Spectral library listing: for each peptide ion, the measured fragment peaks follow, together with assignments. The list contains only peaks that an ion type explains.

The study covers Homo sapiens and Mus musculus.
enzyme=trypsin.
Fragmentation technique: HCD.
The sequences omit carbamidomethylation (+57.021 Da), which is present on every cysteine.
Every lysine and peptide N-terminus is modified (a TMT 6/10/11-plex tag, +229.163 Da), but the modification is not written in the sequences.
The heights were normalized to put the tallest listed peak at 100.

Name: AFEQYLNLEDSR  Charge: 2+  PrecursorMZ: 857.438
BEGIN PEAKS
	136.08|5% immonium Y
	158.09|7% y1-NH3+
	175.12|17% y1+
	228.13|5% int. LN
	230.17|89% tag ion
	245.12|7% y2-NH3+
	262.15|100% y2+
	273.21|17% a1+
	277.12|3% int. FE
	301.21|37% b1+
	377.18|10% y3+
	405.17|4% int. FEQ
	420.28|6% a2+
	448.28|16% b2+
	549.32|6% a3+
	577.32|24% b3+
	705.37|30% b4+
	733.35|6% y6+
	840.44|8% a5+
	846.42|7% y7+
	848.42|4% p-H2O++
	868.44|27% b5+
	953.53|4% a6+
	981.52|14% b6+
	1009.49|9% y8+
	1095.56|12% b7+
	1137.55|9% y9+
	1208.64|4% b8+
	1266.59|6% y10+
	1337.70|3% b9+
	1413.66|13% y11+
	1452.72|12% b10+
END PEAKS
Conf.: 0.99